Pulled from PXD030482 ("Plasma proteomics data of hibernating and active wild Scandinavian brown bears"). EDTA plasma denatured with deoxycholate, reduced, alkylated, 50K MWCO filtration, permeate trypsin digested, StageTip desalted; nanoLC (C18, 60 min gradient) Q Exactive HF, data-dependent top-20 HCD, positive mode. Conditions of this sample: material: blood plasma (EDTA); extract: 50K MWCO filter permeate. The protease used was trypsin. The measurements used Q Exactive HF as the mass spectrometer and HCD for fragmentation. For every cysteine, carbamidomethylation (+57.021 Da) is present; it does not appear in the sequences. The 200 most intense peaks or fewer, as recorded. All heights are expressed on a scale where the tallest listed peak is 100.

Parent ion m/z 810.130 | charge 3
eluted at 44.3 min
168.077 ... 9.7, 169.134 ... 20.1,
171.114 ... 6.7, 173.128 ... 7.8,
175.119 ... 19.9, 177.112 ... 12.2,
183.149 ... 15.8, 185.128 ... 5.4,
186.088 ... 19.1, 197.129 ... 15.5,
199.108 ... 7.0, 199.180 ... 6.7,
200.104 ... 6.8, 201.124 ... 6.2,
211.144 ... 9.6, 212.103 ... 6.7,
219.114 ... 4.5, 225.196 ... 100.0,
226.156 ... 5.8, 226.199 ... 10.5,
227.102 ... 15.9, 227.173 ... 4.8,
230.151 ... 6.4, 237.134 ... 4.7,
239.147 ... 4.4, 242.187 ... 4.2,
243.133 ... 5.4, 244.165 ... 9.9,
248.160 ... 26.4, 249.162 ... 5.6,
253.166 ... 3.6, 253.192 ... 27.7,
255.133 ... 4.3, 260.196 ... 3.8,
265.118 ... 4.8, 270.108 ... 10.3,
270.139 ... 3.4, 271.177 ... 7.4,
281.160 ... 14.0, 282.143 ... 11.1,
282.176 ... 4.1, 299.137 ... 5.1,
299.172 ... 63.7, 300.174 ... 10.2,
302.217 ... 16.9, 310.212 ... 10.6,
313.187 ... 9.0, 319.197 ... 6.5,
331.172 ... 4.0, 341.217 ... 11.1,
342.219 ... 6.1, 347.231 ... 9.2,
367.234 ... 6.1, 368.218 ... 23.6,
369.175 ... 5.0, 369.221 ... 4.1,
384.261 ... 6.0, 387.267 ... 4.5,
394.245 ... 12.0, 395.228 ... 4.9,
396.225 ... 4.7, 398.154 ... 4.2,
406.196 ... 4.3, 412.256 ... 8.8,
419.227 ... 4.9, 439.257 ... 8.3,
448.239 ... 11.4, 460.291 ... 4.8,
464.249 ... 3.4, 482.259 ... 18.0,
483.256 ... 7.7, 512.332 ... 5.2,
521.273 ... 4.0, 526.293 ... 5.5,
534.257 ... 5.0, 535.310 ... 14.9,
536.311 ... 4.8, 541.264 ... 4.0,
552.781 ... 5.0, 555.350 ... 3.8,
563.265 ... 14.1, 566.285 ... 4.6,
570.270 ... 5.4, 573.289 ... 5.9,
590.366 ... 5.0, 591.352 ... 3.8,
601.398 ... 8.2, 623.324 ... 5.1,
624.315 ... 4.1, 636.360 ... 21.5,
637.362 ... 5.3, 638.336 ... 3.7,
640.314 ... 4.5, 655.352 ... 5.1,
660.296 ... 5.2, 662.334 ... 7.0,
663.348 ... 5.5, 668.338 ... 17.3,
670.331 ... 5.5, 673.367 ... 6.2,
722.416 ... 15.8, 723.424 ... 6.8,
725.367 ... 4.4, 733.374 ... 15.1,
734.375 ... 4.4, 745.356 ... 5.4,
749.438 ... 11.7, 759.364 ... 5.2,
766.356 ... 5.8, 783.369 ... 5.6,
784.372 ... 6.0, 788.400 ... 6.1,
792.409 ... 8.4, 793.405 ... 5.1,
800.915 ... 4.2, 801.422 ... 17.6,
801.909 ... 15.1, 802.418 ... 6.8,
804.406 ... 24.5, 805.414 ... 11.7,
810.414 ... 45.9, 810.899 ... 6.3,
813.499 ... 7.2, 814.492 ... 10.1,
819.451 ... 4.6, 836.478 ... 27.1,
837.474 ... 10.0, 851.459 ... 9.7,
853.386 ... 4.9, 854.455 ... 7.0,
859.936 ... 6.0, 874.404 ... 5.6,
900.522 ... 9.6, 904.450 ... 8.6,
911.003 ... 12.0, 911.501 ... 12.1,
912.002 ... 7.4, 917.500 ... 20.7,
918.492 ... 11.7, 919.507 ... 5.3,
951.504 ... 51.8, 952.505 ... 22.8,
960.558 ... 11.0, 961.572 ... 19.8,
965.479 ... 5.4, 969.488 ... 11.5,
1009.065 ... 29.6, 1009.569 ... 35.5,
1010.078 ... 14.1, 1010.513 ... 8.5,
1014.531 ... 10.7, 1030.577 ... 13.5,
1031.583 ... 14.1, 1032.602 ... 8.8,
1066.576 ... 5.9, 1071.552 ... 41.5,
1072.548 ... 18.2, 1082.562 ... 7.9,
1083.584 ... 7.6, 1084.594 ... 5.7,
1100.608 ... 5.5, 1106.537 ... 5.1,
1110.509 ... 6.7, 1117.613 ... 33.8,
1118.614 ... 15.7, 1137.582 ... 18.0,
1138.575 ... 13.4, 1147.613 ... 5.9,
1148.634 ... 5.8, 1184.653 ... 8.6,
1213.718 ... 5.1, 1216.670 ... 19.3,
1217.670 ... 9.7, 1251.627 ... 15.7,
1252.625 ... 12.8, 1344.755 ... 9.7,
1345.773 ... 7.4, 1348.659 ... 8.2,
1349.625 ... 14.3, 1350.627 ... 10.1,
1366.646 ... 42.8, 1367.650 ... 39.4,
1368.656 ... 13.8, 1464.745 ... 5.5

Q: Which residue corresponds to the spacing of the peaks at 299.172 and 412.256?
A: The gap amounts to 113.084; the matching residue is leucine or isoleucine (L/I) at residue mass 113.084.

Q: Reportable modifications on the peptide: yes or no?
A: No.

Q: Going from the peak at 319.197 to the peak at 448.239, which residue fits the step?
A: Measured gap 129.042 versus residue mass 129.043: a match to glutamate (E).

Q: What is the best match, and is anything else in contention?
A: QGLLPVLESFKVSLLAAVDEATK (confidence 0.99)

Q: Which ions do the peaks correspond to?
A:
- 168.08: b(2)-H2O
- 186.09: b(2)
- 230.15: y(2)-H2O
- 248.16: y(2)
- 249.16: y(2) iso1
- 271.18: a(3)
- 281.16: b(3)-H2O
- 282.14: b(3)-NH3
- 299.17: b(3)
- 300.17: b(3) iso1
- 310.21: internal-LPV
- 319.20: y(3)
- 384.26: a(4)
- 394.25: b(4)-H2O
- 395.23: b(4)-NH3
- 412.26: b(4)
- 439.26: internal-PVLE
- 448.24: y(4)
- 563.27: y(5)
- 590.37: b(6)-H2O
- 591.35: b(6)-NH3
- 662.33: y(6)
- 733.37: y(7)
- 734.38: y(7) iso1
- 804.41: y(8)
- 805.41: y(8) iso1
- 854.46: y(16)²⁺
- 911.00: y(17)²⁺
- 911.50: y(17)²⁺ iso1
- 912.00: y(17)²⁺ iso2
- 917.50: y(9)
- 1009.07: y(19)²⁺
- 1009.57: y(19)²⁺ iso1
- 1010.08: y(19)²⁺ iso2
- 1030.58: y(10)
- 1031.58: y(10) iso1
- 1066.58: b(10)-H2O
- 1117.61: y(11)
- 1118.61: y(11) iso1
- 1216.67: y(12)
- 1217.67: y(12) iso1
- 1344.76: y(13)

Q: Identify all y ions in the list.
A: y2, y3, y4, y5, y6, y7, y8, y9, y10, y11, y12, y13, y16, y17 and y19.

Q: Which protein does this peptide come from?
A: Apolipoprotein A-I (APOA1, A0A452S0P0, Ursus americanus), residues 239 to 261.

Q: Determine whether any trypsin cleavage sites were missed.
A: 1 left uncut: after K11.

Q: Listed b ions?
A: b2, b3 and b4.